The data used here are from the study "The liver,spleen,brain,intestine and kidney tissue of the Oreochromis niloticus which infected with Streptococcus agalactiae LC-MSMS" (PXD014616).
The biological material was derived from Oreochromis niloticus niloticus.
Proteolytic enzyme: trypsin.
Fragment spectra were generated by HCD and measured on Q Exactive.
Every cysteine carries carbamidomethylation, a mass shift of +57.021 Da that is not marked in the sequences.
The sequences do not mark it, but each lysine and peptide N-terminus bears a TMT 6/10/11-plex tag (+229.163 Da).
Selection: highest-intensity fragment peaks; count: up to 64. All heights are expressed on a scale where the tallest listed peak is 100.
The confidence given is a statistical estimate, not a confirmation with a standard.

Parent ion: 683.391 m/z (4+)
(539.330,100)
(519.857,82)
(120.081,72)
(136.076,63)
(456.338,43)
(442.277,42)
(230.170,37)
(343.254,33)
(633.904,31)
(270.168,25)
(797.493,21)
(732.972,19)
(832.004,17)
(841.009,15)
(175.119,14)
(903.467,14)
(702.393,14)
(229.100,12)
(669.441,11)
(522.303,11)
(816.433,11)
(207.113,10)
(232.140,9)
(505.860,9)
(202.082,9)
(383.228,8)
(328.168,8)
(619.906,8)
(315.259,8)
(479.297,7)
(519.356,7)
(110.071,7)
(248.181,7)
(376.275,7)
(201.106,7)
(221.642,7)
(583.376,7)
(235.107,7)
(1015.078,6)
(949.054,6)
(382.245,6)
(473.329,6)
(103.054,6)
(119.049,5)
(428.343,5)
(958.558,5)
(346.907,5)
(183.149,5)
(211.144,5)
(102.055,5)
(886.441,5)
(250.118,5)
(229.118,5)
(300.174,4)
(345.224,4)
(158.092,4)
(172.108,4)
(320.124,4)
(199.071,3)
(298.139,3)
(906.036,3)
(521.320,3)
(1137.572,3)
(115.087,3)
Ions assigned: [(102.055, "Imm-E"), (120.081, "Imm-F"), (136.076, "Imm-Y"), (158.092, "y(1)-NH3"), (175.119, "y(1)"), (183.149, "int IP-CO"), (201.106, "int PM-CO"), (202.082, "int SN"), (207.113, "int SF-CO"), (211.144, "int IP"), (221.642, "y(4) 2+"), (229.100, "int PM"), (229.118, "int VE"), (230.170, "tag ion"), (232.140, "y(2)"), (235.107, "int SF"), (270.168, "y(5) 2+"), (315.259, "a(1)"), (328.168, "int PMV"), (343.254, "b(1)"), (345.224, "y(3)"), (428.343, "a(2)"), (442.277, "y(4)"), (456.338, "b(2)"), (519.857, "b(5) 2+"), (522.303, "y(5)-NH3"), (539.330, "y(5)"), (583.376, "int PQK"), (633.904, "b(7) 2+"), (702.393, "y(6)"), (732.972, "b(9) 2+"), (797.493, "b(10) 2+"), (816.433, "y(7)"), (832.004, "b(11)-H2O 2+"), (841.009, "b(11) 2+"), (886.441, "y(8)-NH3"), (903.467, "y(8)"), (906.036, "b(12)-NH3 2+"), (949.054, "b(13)-H2O 2+"), (1015.078, "b(14) 2+"), (1137.572, "y(10)")]
Top candidate: LIPQKPMVVESFSNYPPLGR
Estimated confidence: 0.99
PTMs: only the fixed ones
Elemental formula: C121[13C]8H206N28[15N]2O32S
Monoisotopic mass: 2729.5344 Da
Matched intensity: 86%
Bonds covered: 15 of 19